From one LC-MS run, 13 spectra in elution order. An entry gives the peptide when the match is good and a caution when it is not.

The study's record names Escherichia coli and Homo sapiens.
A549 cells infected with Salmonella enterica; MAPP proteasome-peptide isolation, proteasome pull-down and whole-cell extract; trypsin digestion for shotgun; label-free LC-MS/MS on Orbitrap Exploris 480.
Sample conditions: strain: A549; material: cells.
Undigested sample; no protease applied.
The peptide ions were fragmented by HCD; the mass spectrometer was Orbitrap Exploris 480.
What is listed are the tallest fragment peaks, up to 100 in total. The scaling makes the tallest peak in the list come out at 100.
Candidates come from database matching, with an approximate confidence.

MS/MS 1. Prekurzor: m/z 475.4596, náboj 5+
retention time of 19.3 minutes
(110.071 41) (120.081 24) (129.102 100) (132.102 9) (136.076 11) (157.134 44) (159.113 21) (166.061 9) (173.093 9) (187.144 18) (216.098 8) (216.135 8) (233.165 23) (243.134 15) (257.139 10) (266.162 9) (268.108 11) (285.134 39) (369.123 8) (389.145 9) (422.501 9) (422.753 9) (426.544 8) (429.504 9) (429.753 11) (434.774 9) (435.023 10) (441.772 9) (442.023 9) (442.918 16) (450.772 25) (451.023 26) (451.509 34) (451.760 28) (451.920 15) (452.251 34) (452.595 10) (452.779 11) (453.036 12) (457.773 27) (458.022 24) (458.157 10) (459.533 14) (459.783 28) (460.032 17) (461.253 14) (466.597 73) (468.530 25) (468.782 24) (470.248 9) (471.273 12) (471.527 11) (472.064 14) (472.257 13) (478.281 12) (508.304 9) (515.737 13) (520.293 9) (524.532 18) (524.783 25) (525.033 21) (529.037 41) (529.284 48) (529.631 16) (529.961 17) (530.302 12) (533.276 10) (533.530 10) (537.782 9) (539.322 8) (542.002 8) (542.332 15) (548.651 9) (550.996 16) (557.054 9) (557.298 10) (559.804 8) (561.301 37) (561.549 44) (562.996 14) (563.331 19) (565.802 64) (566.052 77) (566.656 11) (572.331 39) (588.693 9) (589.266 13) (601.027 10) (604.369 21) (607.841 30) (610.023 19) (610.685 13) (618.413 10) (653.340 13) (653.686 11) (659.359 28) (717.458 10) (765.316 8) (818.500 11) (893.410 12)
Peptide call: IFHKYSGREGDKHTLSKKEL
Conf.: 0.90
Alternative assignments: none
Calculated monoisotopic mass: 2372.2601 Da
Annotated peaks:
110.071  imm(H)
120.081  imm(F)
132.102  y1
136.076  imm(Y)
233.165  a2
243.134  y2-H2O
478.281  y8++
508.304  b4-H2O
542.332  y9++
604.369  y5
659.359  y17+++
717.458  y6
818.500  y7

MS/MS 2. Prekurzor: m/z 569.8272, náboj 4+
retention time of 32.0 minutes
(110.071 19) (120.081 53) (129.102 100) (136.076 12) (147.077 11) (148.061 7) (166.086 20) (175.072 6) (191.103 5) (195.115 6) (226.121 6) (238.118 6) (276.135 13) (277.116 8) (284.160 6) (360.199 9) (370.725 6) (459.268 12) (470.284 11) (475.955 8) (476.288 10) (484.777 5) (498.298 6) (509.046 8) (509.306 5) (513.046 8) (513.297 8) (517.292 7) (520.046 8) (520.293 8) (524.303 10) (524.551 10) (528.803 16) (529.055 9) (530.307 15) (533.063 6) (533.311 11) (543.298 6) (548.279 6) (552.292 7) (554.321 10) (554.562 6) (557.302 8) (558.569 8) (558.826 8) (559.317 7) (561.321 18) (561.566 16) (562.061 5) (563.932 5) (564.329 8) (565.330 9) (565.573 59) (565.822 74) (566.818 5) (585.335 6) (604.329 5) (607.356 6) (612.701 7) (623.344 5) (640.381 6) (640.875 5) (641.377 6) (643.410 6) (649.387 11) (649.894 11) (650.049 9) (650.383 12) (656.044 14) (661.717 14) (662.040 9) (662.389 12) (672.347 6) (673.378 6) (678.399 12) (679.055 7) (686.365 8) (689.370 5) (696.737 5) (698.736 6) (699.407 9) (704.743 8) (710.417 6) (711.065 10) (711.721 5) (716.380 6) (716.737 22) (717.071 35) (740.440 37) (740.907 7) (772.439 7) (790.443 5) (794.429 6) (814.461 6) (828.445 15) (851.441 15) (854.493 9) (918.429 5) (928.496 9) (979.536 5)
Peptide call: KDERIQASKKLKGPQKFQF
Conf.: 0.98
Alternative assignments: none
Calculated monoisotopic mass: 2275.2801 Da
Annotated peaks:
120.081  imm(F)
166.086  y1
226.121  b2-H2O
276.135  y2-H2O
277.116  y2-NH3
475.955  b12+++
476.288  b12+++ iso1
509.046  y17++++
528.803  b9++
552.292  y4-NH3
565.330  p-H2O++++
565.573  p-NH3++++
565.822  p-NH3++++ iso1
612.701  b16+++
640.381  b11-H2O++
640.875  b11-NH3++
641.377  b11-NH3++ iso1
649.387  b11++
649.894  b11++ iso1
661.717  b17+++
678.399  y17+++
716.737  y18+++
717.071  y18+++ iso1
794.429  y6
851.441  y7
854.493  b15++
928.496  b8
979.536  y8

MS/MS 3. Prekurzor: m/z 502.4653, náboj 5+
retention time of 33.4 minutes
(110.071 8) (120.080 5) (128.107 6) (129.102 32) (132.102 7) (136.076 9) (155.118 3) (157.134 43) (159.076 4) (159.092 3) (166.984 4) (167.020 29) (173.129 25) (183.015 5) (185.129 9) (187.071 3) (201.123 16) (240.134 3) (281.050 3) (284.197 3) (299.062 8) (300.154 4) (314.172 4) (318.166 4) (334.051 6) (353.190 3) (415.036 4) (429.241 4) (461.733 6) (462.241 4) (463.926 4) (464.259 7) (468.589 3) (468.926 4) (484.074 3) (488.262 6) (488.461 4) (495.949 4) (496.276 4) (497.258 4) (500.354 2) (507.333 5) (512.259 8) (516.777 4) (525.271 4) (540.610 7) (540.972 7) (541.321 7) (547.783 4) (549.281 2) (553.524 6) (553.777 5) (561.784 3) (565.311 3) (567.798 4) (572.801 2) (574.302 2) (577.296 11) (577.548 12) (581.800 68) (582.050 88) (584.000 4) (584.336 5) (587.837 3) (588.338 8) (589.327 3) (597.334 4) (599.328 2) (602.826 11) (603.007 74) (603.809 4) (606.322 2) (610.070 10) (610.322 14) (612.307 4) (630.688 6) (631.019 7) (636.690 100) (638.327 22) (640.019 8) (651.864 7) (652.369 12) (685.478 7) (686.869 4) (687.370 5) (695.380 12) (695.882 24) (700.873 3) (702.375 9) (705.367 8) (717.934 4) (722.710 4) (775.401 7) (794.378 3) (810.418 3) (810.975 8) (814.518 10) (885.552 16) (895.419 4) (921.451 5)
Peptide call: AIGTKRFDSEKAGDREVQRTML
Conf.: 0.85
Alternative assignments: another sequence or form (0.15)
Calculated monoisotopic mass: 2507.2915 Da
Annotated peaks:
120.080  imm(F)
132.102  y1
157.134  a2
185.129  b2
468.589  y12+++
468.926  y12+++ iso1
488.262  y21^5
488.461  y21^5 iso1
516.777  y8++
540.610  y14+++
574.302  y9++
638.327  y11++
702.375  y12++
722.710  y18+++
775.401  y20+++
810.418  y14++

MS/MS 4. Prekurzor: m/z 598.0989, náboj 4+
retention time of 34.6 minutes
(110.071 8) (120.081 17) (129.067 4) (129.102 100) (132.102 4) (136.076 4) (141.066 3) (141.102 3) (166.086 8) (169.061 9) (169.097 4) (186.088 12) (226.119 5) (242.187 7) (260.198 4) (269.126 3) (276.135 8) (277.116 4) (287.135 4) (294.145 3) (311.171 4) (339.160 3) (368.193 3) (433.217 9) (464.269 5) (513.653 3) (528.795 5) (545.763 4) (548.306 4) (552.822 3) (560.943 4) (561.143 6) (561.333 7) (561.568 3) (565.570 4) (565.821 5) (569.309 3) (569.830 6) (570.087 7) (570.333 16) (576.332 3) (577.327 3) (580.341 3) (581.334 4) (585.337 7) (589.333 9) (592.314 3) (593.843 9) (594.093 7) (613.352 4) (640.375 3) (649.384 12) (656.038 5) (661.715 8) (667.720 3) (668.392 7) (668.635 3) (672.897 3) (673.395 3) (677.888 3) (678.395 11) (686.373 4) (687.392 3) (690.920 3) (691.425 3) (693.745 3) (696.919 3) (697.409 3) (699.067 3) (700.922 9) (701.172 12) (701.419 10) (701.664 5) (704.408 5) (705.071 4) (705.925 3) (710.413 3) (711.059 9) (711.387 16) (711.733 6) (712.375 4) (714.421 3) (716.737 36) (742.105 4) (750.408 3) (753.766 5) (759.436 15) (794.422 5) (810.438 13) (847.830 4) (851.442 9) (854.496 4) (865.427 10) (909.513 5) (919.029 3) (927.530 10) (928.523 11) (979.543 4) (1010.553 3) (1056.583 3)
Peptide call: LKDERIQASKKLKGPQKFQF
Conf.: 0.98
Alternative assignments: none
Calculated monoisotopic mass: 2388.3641 Da
Annotated peaks:
120.081  imm(F)
166.086  y1
242.187  b2
269.126  internal QAS-H2O
276.135  y2-H2O
277.116  y2-NH3
287.135  internal QAS
294.145  y2
513.653  b13+++
569.309  y4
569.830  y19++++
576.332  b10-H2O++
585.337  b10++
593.843  p-NH3++++
594.093  p-NH3++++ iso1
640.375  b11-H2O++
649.384  b11++
678.395  y17+++
696.919  b12-H2O++
697.409  b12-NH3++
705.925  b12++
716.737  y18+++
742.105  b19+++
759.436  y19+++
794.422  y6
851.442  y7
979.543  y8

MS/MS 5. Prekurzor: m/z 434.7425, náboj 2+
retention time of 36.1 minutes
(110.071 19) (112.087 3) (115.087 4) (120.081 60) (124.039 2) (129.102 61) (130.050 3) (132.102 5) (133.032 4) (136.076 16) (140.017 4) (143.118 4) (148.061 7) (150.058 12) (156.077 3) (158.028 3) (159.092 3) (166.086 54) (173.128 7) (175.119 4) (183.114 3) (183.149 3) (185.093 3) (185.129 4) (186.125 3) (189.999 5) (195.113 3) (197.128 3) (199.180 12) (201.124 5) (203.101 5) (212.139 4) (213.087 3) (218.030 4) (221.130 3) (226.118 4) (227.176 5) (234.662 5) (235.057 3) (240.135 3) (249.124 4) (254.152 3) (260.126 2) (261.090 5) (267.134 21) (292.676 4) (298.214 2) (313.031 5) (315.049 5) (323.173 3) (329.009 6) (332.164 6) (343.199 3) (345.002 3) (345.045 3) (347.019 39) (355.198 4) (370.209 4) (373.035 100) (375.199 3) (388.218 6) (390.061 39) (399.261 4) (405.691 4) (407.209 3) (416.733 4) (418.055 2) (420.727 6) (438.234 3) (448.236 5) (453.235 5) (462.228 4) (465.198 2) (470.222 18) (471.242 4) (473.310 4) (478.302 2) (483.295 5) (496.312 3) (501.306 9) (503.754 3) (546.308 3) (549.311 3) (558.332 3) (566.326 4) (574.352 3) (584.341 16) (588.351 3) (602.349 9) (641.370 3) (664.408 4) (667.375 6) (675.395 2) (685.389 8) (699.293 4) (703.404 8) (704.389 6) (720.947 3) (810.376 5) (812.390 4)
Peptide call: KTGTITTF
Conf.: 0.80
Alternative assignments: another sequence or form (0.20)
Annotated peaks:
120.081  imm(F)
166.086  y1
212.139  b2-H2O
249.124  y2-H2O
260.126  internal TGT
267.134  y2
292.676  b6-H2O++
343.199  b7-H2O++
370.209  b4-H2O
388.218  b4
473.310  a5
483.295  b5-H2O
501.306  b5
574.352  a6
584.341  b6-H2O
602.349  b6
685.389  b7-H2O
703.404  b7

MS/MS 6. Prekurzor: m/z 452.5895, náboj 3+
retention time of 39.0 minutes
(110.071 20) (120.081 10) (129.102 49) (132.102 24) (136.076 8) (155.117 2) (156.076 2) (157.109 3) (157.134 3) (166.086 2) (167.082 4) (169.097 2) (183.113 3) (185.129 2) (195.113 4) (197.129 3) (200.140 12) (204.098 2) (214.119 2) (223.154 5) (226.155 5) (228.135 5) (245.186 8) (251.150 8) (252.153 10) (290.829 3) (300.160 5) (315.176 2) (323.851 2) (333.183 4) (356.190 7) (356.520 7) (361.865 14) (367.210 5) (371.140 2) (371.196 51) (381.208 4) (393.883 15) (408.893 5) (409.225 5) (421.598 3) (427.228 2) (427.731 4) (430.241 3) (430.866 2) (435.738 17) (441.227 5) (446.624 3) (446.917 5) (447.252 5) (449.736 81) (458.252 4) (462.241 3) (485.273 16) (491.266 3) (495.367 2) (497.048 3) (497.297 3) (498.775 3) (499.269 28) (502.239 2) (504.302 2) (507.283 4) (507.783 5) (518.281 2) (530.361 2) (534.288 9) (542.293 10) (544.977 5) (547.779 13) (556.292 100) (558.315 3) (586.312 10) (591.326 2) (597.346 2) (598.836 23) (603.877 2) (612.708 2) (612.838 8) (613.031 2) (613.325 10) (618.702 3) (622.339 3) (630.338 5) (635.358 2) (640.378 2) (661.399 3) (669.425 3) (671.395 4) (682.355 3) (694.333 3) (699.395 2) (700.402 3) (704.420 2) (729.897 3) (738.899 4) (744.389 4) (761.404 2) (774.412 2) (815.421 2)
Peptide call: RSRTPYHVNLL
Conf.: 0.95
Alternative assignments: none
Calculated monoisotopic mass: 1354.7470 Da
Annotated peaks:
110.071  imm(H)
132.102  y1
136.076  imm(Y)
200.140  internal NL-CO
214.119  internal VN
228.135  internal NL
245.186  y2
251.150  b4++
371.196  y6-NH3++
381.208  b6++
441.227  b7-NH3++
446.917  p-NH3+++
447.252  p-NH3+++ iso1
449.736  b7++
499.269  b8++
547.779  b9-NH3++
556.292  b9++
591.326  y10-H2O++
612.838  b10++
761.404  b6

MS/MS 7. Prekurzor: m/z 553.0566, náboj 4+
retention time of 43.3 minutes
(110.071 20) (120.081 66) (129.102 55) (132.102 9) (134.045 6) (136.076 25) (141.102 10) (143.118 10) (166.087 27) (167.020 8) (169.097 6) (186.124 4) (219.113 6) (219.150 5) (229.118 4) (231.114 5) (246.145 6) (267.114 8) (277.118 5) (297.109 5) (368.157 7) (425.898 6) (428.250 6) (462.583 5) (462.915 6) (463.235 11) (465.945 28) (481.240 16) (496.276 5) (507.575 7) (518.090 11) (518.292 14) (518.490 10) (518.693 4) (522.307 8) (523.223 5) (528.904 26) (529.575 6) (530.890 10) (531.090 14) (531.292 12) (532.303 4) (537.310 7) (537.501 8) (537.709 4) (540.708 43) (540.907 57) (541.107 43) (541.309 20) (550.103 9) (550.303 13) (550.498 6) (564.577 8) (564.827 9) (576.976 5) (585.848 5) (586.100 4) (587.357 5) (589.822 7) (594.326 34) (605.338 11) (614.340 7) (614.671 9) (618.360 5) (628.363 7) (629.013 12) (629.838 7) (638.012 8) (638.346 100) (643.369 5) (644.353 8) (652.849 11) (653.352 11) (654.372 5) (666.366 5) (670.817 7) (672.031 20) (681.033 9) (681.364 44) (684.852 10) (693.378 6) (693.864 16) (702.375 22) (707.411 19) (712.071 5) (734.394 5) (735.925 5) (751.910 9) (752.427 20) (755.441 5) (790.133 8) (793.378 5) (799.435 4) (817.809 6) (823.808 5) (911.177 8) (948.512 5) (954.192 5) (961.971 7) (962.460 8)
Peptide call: (ac)-SHTILLVQPTKRPEGRTYA
Conf.: 0.98
Alternative assignments: none
Calculated monoisotopic mass: 2208.2015 Da
Annotated peaks:
110.071  imm(H)
136.076  imm(Y)
368.157  b3
425.898  y11+++
463.235  b4-H2O
481.240  b4
589.822  y10++
594.326  b5
629.838  y11-NH3++
638.346  y11++
693.864  y12-NH3++
702.375  y12++
707.411  b6
751.910  y13++
793.378  y7

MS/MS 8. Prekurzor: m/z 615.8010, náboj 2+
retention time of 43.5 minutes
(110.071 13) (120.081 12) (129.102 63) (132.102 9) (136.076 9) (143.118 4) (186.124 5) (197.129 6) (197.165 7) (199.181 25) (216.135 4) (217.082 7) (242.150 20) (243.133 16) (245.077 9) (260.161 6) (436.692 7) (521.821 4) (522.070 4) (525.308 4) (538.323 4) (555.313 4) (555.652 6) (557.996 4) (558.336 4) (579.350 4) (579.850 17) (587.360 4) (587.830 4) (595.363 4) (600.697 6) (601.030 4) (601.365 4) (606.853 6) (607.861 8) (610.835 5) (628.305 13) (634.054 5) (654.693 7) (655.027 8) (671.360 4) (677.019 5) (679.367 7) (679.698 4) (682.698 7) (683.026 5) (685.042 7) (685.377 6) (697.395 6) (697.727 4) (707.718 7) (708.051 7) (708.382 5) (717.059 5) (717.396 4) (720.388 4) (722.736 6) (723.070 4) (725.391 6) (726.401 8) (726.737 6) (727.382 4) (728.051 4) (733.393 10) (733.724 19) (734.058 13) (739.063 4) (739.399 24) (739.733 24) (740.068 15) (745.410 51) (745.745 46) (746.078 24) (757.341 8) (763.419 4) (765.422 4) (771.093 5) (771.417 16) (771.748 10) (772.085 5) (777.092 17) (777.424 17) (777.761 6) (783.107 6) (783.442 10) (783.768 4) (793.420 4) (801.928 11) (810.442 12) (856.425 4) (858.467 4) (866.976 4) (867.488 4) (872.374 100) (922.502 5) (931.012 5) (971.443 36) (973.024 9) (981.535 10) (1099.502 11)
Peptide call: DELRNEDVQL
Conf.: 0.95
Alternative assignments: none
Calculated monoisotopic mass: 1229.5888 Da
Annotated peaks:
132.102  y1
217.082  a2
242.150  y2-H2O
243.133  y2-NH3
245.077  b2
260.161  y2
436.692  b7++
628.305  b5
757.341  b6
872.374  b7
971.443  b8
1099.502  b9

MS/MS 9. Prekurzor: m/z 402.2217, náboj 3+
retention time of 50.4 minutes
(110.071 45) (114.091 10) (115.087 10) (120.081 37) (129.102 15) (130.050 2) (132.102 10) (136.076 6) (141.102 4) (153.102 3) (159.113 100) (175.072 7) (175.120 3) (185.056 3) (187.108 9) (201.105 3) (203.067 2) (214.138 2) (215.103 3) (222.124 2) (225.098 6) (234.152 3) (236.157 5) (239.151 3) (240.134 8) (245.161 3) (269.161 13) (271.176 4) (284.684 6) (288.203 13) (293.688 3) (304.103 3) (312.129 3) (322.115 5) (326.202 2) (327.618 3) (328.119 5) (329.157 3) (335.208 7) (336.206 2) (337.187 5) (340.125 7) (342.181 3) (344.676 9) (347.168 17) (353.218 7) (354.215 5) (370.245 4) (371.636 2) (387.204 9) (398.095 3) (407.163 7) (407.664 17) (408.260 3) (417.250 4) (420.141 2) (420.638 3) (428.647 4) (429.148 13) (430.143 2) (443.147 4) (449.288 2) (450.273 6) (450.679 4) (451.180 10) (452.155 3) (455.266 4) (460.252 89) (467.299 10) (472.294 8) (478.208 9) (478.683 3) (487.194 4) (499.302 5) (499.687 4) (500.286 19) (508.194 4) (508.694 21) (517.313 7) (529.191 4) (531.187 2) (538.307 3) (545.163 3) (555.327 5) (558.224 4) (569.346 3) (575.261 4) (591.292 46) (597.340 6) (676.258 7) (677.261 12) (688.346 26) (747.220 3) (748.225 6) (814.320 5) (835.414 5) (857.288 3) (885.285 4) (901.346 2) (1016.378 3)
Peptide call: QKIFPMGDRL
Conf.: 0.98
Alternative assignments: none
Calculated monoisotopic mass: 1203.6434 Da
Annotated peaks:
114.091  y1-H2O
120.081  b2-H2O++
132.102  y1
239.151  b2-H2O
240.134  b2-NH3
271.176  y2-NH3
288.203  y2
329.157  internal GDR
344.676  y6++
353.218  b3-NH3
370.245  b3
460.252  y4
499.302  b4-H2O
500.286  b4-NH3
517.313  b4
591.292  y5
597.340  b5-NH3
688.346  y6
835.414  y7

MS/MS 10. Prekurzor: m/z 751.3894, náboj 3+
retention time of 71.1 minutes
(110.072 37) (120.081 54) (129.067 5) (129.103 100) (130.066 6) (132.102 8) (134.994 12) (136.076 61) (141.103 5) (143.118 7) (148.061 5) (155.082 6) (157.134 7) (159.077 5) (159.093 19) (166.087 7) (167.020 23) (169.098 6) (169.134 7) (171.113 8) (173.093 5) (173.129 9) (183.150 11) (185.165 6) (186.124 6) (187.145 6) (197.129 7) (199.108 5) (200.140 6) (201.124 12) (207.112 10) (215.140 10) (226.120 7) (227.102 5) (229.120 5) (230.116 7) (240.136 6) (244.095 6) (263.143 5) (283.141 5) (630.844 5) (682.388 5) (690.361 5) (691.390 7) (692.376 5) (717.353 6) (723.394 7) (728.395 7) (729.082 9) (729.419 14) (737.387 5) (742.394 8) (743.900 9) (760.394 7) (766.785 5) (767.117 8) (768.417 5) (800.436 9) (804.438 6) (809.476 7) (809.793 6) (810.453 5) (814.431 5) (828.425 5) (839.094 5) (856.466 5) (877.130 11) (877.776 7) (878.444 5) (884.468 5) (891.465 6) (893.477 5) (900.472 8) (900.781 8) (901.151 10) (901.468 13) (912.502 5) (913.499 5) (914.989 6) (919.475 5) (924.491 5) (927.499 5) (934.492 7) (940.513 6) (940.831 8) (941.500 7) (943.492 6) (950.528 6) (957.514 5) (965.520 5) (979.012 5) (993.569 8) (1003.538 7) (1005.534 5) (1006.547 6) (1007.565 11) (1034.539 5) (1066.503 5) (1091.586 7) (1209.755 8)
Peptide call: no confident match

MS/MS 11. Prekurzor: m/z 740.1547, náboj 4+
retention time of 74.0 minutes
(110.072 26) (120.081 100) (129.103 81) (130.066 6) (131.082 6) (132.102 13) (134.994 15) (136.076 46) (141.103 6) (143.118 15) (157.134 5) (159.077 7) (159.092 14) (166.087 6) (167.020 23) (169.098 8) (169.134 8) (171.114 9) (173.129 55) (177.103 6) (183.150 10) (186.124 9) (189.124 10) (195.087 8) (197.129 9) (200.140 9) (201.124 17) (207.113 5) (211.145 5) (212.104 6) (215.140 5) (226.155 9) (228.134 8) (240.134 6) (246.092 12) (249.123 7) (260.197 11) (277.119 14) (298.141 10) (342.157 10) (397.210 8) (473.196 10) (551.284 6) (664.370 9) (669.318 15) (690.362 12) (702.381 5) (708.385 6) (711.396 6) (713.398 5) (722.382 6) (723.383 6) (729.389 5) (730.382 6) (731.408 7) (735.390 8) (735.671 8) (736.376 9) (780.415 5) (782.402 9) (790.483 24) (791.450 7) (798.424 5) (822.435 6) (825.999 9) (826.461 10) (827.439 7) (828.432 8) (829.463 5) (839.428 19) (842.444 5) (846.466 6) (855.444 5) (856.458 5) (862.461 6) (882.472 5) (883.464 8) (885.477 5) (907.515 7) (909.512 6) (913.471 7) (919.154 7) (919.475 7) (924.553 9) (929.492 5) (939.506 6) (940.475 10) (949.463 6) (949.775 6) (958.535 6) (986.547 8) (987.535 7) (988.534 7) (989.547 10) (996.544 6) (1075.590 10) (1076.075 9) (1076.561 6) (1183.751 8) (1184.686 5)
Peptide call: unknown

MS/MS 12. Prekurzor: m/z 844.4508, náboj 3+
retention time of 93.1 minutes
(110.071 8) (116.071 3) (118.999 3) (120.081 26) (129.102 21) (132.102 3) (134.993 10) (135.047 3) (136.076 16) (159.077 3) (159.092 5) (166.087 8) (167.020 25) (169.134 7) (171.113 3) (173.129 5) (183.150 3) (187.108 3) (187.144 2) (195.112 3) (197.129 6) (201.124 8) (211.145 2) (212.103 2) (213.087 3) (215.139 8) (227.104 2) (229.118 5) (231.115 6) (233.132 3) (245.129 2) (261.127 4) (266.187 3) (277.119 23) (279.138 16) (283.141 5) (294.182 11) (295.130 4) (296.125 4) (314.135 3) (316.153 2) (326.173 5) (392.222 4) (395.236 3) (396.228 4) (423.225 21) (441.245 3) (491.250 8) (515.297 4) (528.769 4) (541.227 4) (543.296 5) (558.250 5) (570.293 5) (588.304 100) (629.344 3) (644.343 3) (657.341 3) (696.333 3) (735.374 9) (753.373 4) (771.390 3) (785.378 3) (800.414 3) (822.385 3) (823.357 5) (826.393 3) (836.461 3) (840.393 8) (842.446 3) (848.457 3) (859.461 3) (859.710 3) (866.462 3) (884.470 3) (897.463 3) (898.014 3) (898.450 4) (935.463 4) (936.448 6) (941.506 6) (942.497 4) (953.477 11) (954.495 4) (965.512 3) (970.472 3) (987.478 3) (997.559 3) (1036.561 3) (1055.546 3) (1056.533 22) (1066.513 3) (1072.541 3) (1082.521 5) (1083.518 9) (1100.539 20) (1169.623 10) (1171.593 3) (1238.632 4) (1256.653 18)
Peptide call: SALSREPTVDISPDTVGTLSLIM(ox)L
Conf.: 0.99
Alternative assignments: none
Calculated monoisotopic mass: 2530.3200 Da
Annotated peaks:
132.102  y1
159.077  b2
215.139  y2-CH4SO
261.127  y2-H2O
279.138  y2
392.222  y3
515.297  b5
528.769  b10++
644.343  b6
842.446  b8
941.506  b9
1056.533  b10
1169.623  b11
1238.632  b12-H2O
1256.653  b12

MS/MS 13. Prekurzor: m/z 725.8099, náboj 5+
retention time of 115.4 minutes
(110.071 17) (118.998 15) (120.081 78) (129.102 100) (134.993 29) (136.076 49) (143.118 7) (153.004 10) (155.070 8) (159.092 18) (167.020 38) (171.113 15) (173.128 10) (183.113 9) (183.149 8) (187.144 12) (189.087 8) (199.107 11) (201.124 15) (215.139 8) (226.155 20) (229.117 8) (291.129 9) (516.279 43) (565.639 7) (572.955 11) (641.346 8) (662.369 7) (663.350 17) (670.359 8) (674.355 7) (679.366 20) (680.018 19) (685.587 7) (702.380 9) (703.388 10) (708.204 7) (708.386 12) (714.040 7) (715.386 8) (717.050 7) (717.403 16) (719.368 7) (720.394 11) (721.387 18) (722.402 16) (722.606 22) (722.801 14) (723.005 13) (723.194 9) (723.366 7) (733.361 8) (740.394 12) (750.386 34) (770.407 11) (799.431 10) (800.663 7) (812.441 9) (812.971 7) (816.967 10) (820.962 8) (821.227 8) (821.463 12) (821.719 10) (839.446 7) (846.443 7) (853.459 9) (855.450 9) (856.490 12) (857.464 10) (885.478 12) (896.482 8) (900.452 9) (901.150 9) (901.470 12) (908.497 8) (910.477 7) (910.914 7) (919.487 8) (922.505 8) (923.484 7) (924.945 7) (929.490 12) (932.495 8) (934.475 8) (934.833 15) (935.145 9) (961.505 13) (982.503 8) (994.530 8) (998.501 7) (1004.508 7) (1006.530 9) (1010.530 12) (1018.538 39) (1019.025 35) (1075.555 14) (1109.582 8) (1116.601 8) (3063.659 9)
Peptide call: unknown